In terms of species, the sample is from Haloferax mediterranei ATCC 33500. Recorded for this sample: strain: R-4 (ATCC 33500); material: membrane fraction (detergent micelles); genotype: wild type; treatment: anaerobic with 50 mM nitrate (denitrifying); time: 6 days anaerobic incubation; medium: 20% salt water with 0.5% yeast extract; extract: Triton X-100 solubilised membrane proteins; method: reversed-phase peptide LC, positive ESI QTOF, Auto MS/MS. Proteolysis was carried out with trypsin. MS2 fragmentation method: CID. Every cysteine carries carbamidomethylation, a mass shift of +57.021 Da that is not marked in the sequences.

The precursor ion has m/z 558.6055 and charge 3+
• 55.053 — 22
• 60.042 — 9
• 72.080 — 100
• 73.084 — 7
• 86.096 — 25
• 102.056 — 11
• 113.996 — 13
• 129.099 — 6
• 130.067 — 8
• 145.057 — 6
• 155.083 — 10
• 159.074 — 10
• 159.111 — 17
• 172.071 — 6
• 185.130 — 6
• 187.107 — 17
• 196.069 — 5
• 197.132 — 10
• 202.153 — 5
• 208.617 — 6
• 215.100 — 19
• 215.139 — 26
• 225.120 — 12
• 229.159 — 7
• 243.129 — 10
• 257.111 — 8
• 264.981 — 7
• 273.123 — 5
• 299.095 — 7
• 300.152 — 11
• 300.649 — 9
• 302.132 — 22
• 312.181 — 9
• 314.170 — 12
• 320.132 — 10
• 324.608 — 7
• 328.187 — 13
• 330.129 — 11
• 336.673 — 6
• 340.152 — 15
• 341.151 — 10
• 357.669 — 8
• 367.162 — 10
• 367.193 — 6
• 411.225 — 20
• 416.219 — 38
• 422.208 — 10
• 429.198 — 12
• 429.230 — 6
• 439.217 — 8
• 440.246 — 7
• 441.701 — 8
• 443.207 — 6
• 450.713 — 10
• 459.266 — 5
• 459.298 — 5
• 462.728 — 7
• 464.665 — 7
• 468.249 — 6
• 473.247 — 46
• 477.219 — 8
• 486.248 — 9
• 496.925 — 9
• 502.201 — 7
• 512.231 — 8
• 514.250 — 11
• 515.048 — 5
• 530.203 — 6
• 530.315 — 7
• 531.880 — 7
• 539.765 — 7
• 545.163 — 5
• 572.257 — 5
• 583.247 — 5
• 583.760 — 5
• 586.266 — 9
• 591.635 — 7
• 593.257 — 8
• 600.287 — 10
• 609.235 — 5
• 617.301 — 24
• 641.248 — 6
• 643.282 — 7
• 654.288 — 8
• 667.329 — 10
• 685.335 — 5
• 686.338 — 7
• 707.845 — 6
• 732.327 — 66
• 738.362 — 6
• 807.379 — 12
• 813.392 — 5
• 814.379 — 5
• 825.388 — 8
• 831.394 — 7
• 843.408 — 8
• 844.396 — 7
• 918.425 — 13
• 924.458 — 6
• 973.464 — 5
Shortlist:
1. ELDVDLASVDGSGPSGR, very strong, 99%
Elemental formula: C68H112N20O29
Calculated monoisotopic mass: 1672.7904 Da
Share of listed intensity explained: 48%
Bonds covered: 8 of 16
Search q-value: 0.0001
From protein: 2-oxo acid dehydrogenase subunit E2 (pdhC, I3R8Q8)
Position in protein: 125-141
Precursor neutral mass: 1672.795 Da
Order not shown by the fragments: E1-D5, G11-S12, P14-R17
Peaks accounted for: 72.080 = imm. V, 73.084 = imm. V 13C, 86.096 = imm. L/I, 102.056 = a1, 155.083 = int. GP, 159.111 = int. SV-CO, 185.130 = int. LA, 187.107 = int. SV, 208.617 = y4++, 215.139 = a2, 225.120 = b2-H2O, 300.152 = y7-H2O++, 302.132 = int. SVD, 328.187 = int. LDV, 330.129 = int. DVD, 340.152 = b3-H2O, 439.217 = b4-H2O, 450.713 = y10-H2O++, 473.247 = y5, 572.257 = b5, 600.287 = y13-H2O++, 617.301 = y7, 667.329 = b6-H2O, 685.335 = b6, 732.327 = y8, 738.362 = b7-H2O, 813.392 = y9-H2O, 831.394 = y9, 843.408 = b8, 918.425 = y10, 924.458 = b9-H2O